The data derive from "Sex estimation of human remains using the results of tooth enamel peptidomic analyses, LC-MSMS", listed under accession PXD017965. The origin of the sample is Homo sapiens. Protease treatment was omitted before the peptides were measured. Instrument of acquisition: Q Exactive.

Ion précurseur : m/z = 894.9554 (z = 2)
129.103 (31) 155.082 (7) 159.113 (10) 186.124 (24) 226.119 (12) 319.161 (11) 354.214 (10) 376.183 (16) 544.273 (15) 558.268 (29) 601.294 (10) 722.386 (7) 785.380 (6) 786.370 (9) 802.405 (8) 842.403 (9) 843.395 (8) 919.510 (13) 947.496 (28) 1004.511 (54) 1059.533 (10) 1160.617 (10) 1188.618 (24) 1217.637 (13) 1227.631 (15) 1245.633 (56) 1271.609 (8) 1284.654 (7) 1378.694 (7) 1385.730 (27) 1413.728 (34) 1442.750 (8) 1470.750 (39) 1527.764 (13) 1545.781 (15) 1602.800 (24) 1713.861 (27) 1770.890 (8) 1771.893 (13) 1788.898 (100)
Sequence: SVGPAGPRGPAGPSGPAGKDG
Assignment confidence: near certain, 99%
Other candidates: none found
Mods: none | Elemental formula: C75H121N25O26 | Calculated monoisotopic mass: 1787.8915 Da | Backbone bonds with an ion: 10 of 20 | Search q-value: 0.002 | Protein: Collagen alpha-2(I) chain (COL1A2, P08123) | Protein positions: 1046-1066 | Taxon: Homo sapiens | Observed mass: 1787.896 Da | Residues the ladder does not order: S1-V2, P4-R8, G9-A11, P13-S14, P16-A17, K19-D20
Interpreted peaks: {"y3": 319.161, "y4": 376.183, "y6": 544.273, "y7": 601.294, "y9": 785.380, "y10": 842.403, "y18": 1545.781, "y19": 1602.800, "b8": 722.386, "b11": 947.496, "b14": 1188.618, "b15": 1245.633, "b17": 1413.728, "b18": 1470.750, "b20": 1713.861, "y18-H2O": 1527.764, "b3-H2O": 226.119, "b15-H2O": 1227.631, "a2": 159.113, "a11": 919.510, "a14": 1160.617, "a15": 1217.637, "a17": 1385.730, "a18": 1442.750, "parent": 1788.898, "internal-GP": 155.082, "internal-GK": 186.124, "internal-PAGK": 354.214}